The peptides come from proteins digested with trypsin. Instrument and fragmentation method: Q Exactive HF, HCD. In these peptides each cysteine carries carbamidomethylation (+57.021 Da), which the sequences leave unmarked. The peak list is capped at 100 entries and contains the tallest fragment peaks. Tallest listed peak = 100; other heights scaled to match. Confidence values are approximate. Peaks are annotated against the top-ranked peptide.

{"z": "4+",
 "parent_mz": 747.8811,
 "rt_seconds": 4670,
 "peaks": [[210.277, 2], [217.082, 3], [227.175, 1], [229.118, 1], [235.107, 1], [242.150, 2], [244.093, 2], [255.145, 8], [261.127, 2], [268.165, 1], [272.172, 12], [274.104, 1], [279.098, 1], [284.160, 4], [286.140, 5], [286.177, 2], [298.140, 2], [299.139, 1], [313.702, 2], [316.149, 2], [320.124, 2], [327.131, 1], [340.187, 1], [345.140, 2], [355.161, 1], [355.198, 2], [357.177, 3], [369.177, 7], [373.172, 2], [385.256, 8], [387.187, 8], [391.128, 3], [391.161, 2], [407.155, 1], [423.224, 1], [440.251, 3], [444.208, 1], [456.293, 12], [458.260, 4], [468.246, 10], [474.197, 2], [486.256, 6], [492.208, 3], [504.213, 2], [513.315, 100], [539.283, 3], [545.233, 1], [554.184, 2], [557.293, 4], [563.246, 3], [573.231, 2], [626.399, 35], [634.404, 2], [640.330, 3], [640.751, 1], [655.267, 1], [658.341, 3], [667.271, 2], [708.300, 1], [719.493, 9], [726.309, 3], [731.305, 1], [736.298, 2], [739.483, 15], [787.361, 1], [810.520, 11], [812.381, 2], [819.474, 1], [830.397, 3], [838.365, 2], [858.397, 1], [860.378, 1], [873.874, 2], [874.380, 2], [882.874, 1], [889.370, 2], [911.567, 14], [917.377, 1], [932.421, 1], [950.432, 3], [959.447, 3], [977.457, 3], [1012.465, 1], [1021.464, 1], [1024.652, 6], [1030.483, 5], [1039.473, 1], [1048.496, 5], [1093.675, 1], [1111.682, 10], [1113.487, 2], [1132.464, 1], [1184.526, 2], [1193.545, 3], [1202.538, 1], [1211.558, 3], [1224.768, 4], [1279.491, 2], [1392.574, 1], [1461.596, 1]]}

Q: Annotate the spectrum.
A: 513.315 y5, 626.399 y6, 739.483 y7, 911.567 y9, 456.293 y4, 272.172 y2, 810.520 y8, 1111.682 y11, 468.246 b5-18, 387.187 b4, 255.145 y2-17, 385.256 y3, 369.177 b4-18, 486.256 b5, 1024.652 y10, 1030.483 b11-18, 1048.496 b11, 286.140 b3, 458.260 a5, 1224.768 y12, 557.293 b6, 539.283 b6-18, 217.082 internal-DT, 658.341 b7, 391.128 internal-DQM(ox), 640.330 b7-18, 977.457 b10, 959.447 b10-18, 1211.558 b12, 1193.545 b12-18, 313.702 y6^2, 298.140 internal-DTV-18, 345.140 internal-ATGD, 244.093 internal-DQ, 504.213 internal-DQM(ox)L, 391.161 internal-GDFA, 320.124 internal-GDF, 242.150 internal-LGA, 286.177 internal-LTA, 261.127 internal-M(ox)L, 812.381 b9-18, 316.149 internal-DTV, 407.155 internal-YDQ, 1093.675 y11-18, 274.104 internal-TGD, 327.131 internal-YY, 268.165 internal-LTA-18, 235.107 internal-AY, 227.175 internal-LL, 299.139 internal-YY-28, 279.098 internal-YD, 229.118 internal-LD

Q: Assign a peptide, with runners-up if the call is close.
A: GLDTVATGDFAYYDQM(ox)LSLTALLGALPR (confidence 0.99)

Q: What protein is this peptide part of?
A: 5-methyltetrahydropteroyltriglutamate--homocysteine methyltransferase (metE, Q0K0V6), residues 54 to 81.

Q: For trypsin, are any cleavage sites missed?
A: Zero.